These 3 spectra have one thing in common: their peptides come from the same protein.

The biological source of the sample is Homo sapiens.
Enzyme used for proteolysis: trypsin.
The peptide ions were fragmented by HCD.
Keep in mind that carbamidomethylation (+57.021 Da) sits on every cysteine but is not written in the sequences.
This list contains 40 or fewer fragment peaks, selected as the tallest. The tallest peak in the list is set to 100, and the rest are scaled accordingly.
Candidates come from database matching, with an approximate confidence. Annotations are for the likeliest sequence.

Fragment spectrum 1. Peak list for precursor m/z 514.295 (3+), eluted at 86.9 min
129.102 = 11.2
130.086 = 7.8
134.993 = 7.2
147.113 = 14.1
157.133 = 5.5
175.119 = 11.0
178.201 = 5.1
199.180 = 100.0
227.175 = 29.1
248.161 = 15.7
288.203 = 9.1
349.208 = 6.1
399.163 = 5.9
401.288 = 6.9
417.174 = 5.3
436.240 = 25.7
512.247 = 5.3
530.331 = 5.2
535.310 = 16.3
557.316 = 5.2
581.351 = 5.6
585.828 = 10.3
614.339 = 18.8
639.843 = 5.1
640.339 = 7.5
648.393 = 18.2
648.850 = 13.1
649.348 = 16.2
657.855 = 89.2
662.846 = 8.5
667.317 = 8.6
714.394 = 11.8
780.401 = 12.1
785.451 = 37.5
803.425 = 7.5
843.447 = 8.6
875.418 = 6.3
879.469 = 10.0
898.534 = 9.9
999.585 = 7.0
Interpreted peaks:
y1 147.113
y2 248.161
y3 349.208
y4 436.240
y5 535.310
y6 648.393
y7 785.451
y8 898.534
y9 999.585
y10(2+) 557.316
y11(2+) 585.828
y12(2+) 614.339
y13(2+) 657.855
y14(2+) 714.394
b2 227.175
y1-18 129.102
y1-17 130.086
y13-18(2+) 648.850
a2 199.180
y13-18(2+) 13C 649.348
Candidates, best first: {"LLSGGNTLHLVSTTK": "near certain, 99%"}

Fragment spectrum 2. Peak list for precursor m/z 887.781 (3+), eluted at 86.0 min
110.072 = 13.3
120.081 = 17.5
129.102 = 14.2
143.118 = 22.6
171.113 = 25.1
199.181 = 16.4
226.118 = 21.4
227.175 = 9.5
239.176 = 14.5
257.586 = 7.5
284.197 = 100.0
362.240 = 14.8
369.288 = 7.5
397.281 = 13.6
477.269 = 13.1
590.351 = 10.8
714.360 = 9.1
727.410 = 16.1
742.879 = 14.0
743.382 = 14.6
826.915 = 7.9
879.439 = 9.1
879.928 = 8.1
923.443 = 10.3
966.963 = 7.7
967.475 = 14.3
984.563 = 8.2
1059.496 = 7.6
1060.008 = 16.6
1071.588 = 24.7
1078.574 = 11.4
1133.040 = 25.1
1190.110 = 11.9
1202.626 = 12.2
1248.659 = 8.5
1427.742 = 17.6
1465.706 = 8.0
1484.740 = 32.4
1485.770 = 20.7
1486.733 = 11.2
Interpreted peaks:
y3 362.240
y4 477.269
y5 590.351
y6 727.410
y9 984.563
y10 1071.588
y11 1202.626
y13 1427.742
y13(2+) 714.360
y14 1484.740
y14(2+) 742.879
y16(2+) 879.439
y20(2+) 1059.496
y21(2+) 1133.040
b2 171.113
b3 284.197
b4 397.281
y1-18 129.102
y15-18(2+) 826.915
a2 143.118
a4 369.288
int LL-28 199.181
int PQ 226.118
int LL 227.175
imm H 110.072
imm F 120.081
y14(2+) 13C 743.382
Candidates, best first: {"GLLIFDASSSWGPQMSASVHLDSKK": "near certain, 99%"}

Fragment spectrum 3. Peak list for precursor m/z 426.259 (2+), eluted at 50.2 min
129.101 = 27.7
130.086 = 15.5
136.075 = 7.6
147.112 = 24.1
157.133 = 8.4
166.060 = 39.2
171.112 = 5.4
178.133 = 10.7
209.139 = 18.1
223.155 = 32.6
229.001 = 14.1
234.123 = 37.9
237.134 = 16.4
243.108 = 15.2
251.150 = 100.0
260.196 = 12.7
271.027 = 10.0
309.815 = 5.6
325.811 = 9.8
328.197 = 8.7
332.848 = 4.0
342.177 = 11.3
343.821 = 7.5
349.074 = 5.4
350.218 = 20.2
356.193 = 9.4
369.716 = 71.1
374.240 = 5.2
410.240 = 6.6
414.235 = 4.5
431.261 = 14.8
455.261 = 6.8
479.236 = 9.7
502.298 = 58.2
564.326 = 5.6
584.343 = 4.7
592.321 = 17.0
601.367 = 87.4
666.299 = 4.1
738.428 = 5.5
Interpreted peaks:
y1 147.112
y2 260.196
y3 374.240
y4 431.261
y5 502.298
y6 601.367
y7 738.428
y7(2+) 369.716
b2 251.150
b3 350.218
b6 592.321
y1-18 129.101
y1-17 130.086
y4-17 414.235
y6-17 584.343
a2 223.155
a6 564.326
int VA 171.112
int HV-28 209.139
int HV 237.134
int AGN 243.108
int VAGN 342.177
int AGNL 356.193
Candidates, best first: {"LHVAGNLK": "near certain, 99%"}

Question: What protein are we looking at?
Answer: Apolipoprotein B-100 (APOB, P04114).